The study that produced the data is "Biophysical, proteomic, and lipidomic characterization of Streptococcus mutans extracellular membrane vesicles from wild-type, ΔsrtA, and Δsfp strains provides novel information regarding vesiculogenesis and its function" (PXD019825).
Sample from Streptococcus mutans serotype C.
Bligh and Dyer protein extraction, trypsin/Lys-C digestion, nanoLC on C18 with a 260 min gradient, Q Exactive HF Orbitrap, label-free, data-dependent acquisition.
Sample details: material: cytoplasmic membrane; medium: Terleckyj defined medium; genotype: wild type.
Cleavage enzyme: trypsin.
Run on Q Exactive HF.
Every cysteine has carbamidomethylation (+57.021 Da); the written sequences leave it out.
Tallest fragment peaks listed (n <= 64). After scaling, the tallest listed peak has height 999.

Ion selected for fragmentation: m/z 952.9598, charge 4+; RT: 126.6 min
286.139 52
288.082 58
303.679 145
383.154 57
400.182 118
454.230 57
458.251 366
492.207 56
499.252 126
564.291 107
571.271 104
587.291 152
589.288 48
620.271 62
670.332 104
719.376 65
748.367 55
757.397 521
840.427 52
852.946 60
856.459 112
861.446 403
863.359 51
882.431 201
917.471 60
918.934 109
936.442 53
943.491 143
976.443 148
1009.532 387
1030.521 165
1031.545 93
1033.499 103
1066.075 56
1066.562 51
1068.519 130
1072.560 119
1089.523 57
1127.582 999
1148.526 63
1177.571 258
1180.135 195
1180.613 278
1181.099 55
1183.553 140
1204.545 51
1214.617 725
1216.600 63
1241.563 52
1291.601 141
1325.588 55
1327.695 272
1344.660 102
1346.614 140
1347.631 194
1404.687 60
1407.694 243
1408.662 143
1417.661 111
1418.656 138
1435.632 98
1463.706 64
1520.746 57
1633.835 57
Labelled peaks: y3 +PWR 458.251, y4 +E 587.291, y6 +GL 757.397, y7 +V 856.459, y8 +S 943.491, y9 +S 1030.521, y10 +P 1127.582, y10(2+) 564.291, y11 +S 1214.617, y12 +L 1327.695, b4 492.207, b5 +Q 620.271, b6 +K 748.367, b7 +I 861.446, b15(2+) 918.934, b19(2+) 1148.526, b20(2+) +W 1241.563, y24-17(2+) 1417.661
First choice: VYNDQKIPKEDMDFILDCAWLSPSSVGLEPWR, probability 90%
Chemical formula: C172H258N42O52S2 | Calculated mass: 3807.8277 Da | Mass error: -4.6 ppm | Explained intensity: 47% | Bonds covered: 15 of 31 | Organism: Streptococcus mutans | Stretches of unproven order: V1-D4, P8-I15, L16-A19, G27-L28, P30-R32